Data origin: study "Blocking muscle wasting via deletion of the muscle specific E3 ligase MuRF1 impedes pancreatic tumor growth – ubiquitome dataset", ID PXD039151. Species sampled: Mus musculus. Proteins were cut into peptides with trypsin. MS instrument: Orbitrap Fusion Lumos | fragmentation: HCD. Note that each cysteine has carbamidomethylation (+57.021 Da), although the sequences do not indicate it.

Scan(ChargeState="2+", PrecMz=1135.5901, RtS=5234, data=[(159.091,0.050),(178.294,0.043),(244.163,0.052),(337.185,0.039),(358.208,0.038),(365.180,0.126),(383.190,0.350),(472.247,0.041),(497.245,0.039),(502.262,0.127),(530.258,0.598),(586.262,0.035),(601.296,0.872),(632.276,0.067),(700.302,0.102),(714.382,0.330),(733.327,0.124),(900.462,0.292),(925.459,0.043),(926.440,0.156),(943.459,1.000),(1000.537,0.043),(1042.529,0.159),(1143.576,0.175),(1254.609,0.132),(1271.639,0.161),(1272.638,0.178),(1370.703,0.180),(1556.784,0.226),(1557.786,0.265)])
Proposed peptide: (pyro)-QLSAFAIWVQTVPLTCNNPK, 0.99
Share of listed intensity explained: 97%
From protein: Murinoglobulin-1 (Mug1, P28665)
Position in protein: 1339-1358
Species: Mus musculus
Observed mass: 2269.166 Da
Identified fragments: 159.091 = imm. W | 244.163 = y2 | 358.208 = y3 | 365.180 = b4-H2O | 383.190 = b4 | 472.247 = y4 | 502.262 = a5 | 530.258 = b5 | 586.262 = int PLTCN | 601.296 = b6 | 632.276 = y5 | 700.302 = int PLTCNN | 714.382 = b7 | 733.327 = y6 | 900.462 = b8 | 925.459 = y8-H2O | 926.440 = y8-NH3 | 943.459 = y8 | 1042.529 = y9 | 1143.576 = y10 | 1254.609 = y11-NH3 | 1271.639 = y11 | 1272.638 = y11 13C | 1370.703 = y12 | 1556.784 = y13 | 1557.786 = y13 13C